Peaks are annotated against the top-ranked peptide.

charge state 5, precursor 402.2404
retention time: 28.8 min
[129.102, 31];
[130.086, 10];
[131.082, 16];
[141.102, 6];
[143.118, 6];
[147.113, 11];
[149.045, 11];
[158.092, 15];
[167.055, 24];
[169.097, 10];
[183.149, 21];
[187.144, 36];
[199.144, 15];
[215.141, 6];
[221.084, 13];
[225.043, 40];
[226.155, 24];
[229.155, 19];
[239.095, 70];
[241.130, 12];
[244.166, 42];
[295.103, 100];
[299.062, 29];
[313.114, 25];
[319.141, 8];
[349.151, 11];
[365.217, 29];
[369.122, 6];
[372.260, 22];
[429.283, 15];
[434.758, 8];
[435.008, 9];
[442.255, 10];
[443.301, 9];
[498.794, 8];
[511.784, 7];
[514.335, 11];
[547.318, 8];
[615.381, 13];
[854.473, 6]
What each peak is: a2 187.14 | y1-H2O 129.10 | y3 372.26 | y6 615.38 | y5 514.34 | y1 147.11 | y1-NH3 130.09 | y4 443.30 | b2 215.14
Top hit: TIPITREEK[+57.0215]PAVTAAPKK, 0.10; alternatively [+57.0215]-TIPITREEKPAVTAAPKK, 0.10; alternatively TIPITRE[+57.0215]EKPAVTAAPKK, 0.05; alternatively TIPITREE[+57.0215]KPAVTAAPKK, 0.05; alternatively another sequence or form, 0.70
Observed mass: 2006.166 Da

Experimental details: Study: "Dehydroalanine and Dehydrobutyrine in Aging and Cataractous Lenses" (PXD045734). Sample origin: Homo sapiens. Conditions of this sample: material: lens fiber cells; extract: urea-insoluble fraction; lens region: cortex. For digestion, trypsin was used. The peptide ions were fragmented by HCD; the mass spectrometer was Q Exactive.